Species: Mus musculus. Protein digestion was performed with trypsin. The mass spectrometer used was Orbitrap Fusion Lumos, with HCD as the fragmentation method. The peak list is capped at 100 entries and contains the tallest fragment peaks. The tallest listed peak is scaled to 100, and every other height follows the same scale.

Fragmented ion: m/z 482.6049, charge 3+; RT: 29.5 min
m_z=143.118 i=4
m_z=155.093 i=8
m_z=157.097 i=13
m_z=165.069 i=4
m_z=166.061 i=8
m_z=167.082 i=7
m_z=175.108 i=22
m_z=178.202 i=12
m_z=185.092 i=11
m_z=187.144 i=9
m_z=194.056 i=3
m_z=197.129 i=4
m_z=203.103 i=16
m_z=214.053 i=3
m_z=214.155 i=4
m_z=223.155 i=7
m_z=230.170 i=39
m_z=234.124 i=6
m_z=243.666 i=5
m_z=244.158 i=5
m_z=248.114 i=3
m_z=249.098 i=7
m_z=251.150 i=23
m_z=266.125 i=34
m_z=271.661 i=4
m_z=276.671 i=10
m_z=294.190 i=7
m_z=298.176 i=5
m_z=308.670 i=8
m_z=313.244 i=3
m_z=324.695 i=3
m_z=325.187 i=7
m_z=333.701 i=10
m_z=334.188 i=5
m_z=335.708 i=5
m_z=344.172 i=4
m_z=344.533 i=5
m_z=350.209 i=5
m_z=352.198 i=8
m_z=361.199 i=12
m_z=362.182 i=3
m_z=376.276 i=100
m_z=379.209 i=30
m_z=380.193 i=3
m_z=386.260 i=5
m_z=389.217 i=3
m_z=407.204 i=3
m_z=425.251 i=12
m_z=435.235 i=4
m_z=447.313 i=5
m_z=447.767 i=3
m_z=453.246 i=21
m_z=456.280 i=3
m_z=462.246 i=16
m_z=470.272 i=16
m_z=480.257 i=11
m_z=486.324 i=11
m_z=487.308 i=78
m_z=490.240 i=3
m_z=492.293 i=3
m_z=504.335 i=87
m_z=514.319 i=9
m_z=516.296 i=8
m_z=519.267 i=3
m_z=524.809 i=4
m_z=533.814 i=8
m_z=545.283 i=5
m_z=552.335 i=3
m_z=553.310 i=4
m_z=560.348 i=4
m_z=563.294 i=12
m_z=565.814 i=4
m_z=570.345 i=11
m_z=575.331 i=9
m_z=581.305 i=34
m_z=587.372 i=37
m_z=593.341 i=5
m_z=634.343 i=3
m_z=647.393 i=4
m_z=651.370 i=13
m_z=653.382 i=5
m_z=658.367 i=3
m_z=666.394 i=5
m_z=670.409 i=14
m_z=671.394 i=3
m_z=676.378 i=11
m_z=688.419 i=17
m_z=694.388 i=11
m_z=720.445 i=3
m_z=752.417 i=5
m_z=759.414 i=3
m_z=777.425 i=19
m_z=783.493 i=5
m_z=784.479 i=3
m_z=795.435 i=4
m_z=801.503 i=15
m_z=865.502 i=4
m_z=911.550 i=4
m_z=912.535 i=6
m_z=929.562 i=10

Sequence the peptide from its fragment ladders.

The precursor at m/z 482.6049 with charge 3+ has a neutral mass of 1444.793 Da.

Series: y; read from: C-terminus; start: water plus a proton (19.018):
y1 376.276: +357.258 = K(+229.16)
y2 504.335: +128.059 = Q
y3 651.370: +147.035 = M(+15.99)
y4 752.417: +101.047 = T
y5 865.502: +113.085 = L/I
Delta (MH+ - last y): 580.30 = an unassigned stretch

The b ions, taken from the N-terminus, build up from a proton (1.007):
b2 203.103: +202.096 = a gap that could be A + M, or T + T
b4 453.246: +250.143 = a gap that could be H + L/I
b5 581.305: +128.059 = Q
b6 694.388: +113.083 = L/I
b7 795.435: +101.047 = T
Remainder from the last b ion to MH+ minus water: 632.35 = an unassigned stretch

From these steps alone: [202.096][250.143]QLTM[Oxidation]QK[TMT6plex]. L = Leu or Ile.

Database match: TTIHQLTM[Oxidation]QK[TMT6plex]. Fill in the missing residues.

TT weighs 202.095, for the gap of 202.096.
IH weighs 250.143, for the gap of 250.143.
Peptide mass: 1444.791 Da (calculated).

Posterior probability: 0.99
Marked peaks: 175.108 is a2, 185.092 is b2-H2O, 203.103 is b2, 223.155 is internal-IH-CO, 230.170 is tag ion, 244.158 is y2-NH3++, 251.150 is internal-IH, 266.125 is internal-HQ, 298.176 is b3-H2O, 334.188 is internal-TIH-H2O, 352.198 is internal-TIH, 376.276 is y1, 379.209 is internal-IHQ, 389.217 is b7-H2O++, 425.251 is a4, 435.235 is b4-H2O, 453.246 is b4, 480.257 is internal-TIHQ, 486.324 is y2-H2O, 487.308 is y2-NH3, 492.293 is internal-IHQL, 504.335 is y2, 533.814 is y7-CH4SO++, 553.310 is a5, 563.294 is b5-H2O, 565.814 is y7++, 581.305 is b5, 587.372 is y3-CH4SO, 634.343 is y3-NH3, 651.370 is y3, 666.394 is a6, 676.378 is b6-H2O, 688.419 is y4-CH4SO, 694.388 is b6, 752.417 is y4, 777.425 is b7-H2O, 795.435 is b7, 801.503 is y5-CH4SO, 865.502 is y5, 929.562 is y6-CH4SO